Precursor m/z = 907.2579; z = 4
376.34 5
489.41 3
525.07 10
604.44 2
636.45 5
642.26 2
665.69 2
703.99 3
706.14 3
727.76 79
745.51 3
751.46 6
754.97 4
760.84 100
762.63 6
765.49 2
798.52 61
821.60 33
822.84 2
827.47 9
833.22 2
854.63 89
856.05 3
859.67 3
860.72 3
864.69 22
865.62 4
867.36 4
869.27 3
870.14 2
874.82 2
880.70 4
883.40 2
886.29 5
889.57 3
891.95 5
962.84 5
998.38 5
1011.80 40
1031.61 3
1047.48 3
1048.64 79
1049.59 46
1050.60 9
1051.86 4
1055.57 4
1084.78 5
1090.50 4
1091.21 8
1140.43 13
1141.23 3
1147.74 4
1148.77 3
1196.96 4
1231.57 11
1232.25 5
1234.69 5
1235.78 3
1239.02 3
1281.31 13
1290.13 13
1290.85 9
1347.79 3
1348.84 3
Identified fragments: {"y_2 +LK[+229.1629]": 489.41, "y_3 +D": 604.44, "y_4 +F": 751.46, "y_5 +E": 880.70, "y_7 +PA": 1048.64, "y_7^2+": 525.07, "y_8 +V": 1147.74, "y_9 +S": 1234.69, "y_10 +I": 1347.79, "b_11^2+": 864.69, "b_17^2+": 1140.43, "y_7-NH3": 1031.61, "b_19-H2O^2+ or b_19-NH3^2+": 1231.57, "y_22^2+ or b_20^2+": 1290.13, "y_7 isotope": 1049.59, "y_8 isotope": 1148.77, "y_9 isotope": 1235.78, "y_10 isotope": 1348.84}
Best hit: [+229.1629]-LK[+229.1629]EM[+15.9949]AEAYLGM[+15.9949]PVANAVISVPAEFDLK[+229.1629] [99%]
Precursor error: +7.4 ppm; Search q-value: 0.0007; Precursor neutral mass: 3625.002 Da

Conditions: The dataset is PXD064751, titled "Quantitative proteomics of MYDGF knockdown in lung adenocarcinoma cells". Species sampled: Homo sapiens. Protein in TEABC, TCEP reduction, MMTS alkylation, trypsin digestion, TMT 6-plex labelling and pooling; SCX fractionation then nano reversed-phase C18 LC-MS/MS on an Orbitrap Fusion Lumos. Protease used: trypsin. The measurements used Orbitrap Fusion Lumos as the mass spectrometer and CID for fragmentation. Fragment tolerance: 0.5 m/z.